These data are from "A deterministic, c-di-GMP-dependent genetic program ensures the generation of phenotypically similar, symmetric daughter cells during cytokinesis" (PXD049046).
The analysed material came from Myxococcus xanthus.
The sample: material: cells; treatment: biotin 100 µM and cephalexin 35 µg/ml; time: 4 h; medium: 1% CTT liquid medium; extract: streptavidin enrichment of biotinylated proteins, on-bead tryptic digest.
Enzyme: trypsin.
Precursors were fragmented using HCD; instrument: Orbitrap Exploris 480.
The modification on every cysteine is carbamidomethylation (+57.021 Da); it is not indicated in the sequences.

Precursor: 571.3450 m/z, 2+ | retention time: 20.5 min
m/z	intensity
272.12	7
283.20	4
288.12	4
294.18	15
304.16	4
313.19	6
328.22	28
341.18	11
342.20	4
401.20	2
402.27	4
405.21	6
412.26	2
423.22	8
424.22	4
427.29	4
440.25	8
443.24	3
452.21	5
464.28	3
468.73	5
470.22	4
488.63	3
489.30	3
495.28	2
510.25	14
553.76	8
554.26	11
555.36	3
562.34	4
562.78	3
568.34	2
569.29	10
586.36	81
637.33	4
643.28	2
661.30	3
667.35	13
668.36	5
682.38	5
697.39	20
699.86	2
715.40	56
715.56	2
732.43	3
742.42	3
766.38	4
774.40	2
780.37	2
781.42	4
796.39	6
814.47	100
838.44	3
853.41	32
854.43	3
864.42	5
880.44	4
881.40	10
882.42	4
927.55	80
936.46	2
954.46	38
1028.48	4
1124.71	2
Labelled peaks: 402.27 = y4, 489.30 = y5, 586.36 = y6, 715.40 = y7, 814.47 = y8, 927.55 = y9, 464.28 = y9++, 328.22 = b3, 427.29 = b4, 568.34 = y6-H2O, 697.39 = y7-H2O, 562.34 = precursor-H2O++, 341.18 = int. PSGV, 342.20 = int. IVE, 440.25 = int. PSGVV
Rank 1: TLIVEPSGVVK
Match confidence: secure
Other possibilities: n/a
Mods: none | Formula: C52H92N12O16 | Share of listed intensity explained: 58% | Bond coverage: 6 of 10 | Protein: Bactofilin BacP (bacP, Q1D3H2) | Residues: 49-59 | Protein's organism: Myxococcus xanthus | Measured neutral mass: 1140.675 Da
Likely also present: STTGELMEFK (2+), giving 294.18 = y2, 423.22 = y3, 667.35 = y5, 796.39 = y6, 853.41 = y7, 954.46 = y8